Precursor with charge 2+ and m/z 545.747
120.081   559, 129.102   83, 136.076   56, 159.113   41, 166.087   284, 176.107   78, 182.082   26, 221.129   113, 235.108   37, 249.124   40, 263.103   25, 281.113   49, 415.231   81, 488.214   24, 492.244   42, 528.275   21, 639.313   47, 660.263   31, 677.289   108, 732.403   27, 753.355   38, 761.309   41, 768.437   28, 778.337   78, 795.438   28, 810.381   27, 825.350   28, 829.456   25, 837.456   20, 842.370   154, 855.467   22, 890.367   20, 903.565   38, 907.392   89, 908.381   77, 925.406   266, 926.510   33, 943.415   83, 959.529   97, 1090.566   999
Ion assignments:
ion	m/z
y1	166.09
y2	281.11
y7	842.37
y8	943.42
b2	249.12
b4	492.24
b5	639.31
b6	753.36
b7	810.38
b8	925.41
y2-H2O	263.10
y7-NH3	825.35
b8-H2O	907.39
b8-NH3	908.38
a2	221.13
immonium F	120.08
Sequences that fit:
- FTKDFNGDF (confidence 0.99)
PTMs: none
Formula: C51H67N11O16
Intensity explained: 48%
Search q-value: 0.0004
Protein: Protein transport protein Sec23B (SEC23B, Q15437)
Taxon: Homo sapiens

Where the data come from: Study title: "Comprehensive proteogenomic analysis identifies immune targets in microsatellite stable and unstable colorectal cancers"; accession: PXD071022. Species: Homo sapiens. The sample: material: primary tumor tissue (colon); clinical group: colorectal adenocarcinoma; extract: HLA class I peptides (W6/32 immunoprecipitation). Data were acquired on peptides that had not been treated with a protease. Acquisition instrument: Orbitrap Ascend.